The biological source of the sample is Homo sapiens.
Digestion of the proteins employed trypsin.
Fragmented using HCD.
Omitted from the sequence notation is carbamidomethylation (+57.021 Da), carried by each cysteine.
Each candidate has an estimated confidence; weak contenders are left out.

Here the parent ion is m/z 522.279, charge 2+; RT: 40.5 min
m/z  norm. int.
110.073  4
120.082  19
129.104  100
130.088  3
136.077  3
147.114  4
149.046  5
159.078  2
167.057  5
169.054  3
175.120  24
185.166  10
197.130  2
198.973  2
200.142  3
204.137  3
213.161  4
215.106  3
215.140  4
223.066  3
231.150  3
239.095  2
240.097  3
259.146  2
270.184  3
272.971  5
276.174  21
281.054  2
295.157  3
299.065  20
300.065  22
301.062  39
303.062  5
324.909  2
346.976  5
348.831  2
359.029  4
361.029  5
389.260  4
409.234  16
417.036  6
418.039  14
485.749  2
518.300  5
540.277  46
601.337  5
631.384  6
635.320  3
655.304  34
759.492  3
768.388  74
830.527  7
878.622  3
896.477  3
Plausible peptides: {"FKIDMPHR": "99%"}
Elemental formula: C47H74N14O11S; Calculated mass: 1042.5382 Da; Bonds covered: 6 of 7; Protein match: Protein kinase C theta type (PRKCQ, Q04759); Position in protein: 226-233; Organism: Homo sapiens; Neutral mass: 1042.543 Da
Fragment matches: 175.12 = y1, 409.23 = y3, 540.28 = y4, 655.30 = y5, 768.39 = y6, 896.48 = y7, 276.17 = b2, 389.26 = b3, 635.32 = b5, 295.16 = y2-NH3, 259.15 = b2-NH3, 110.07 = imm H, 120.08 = imm F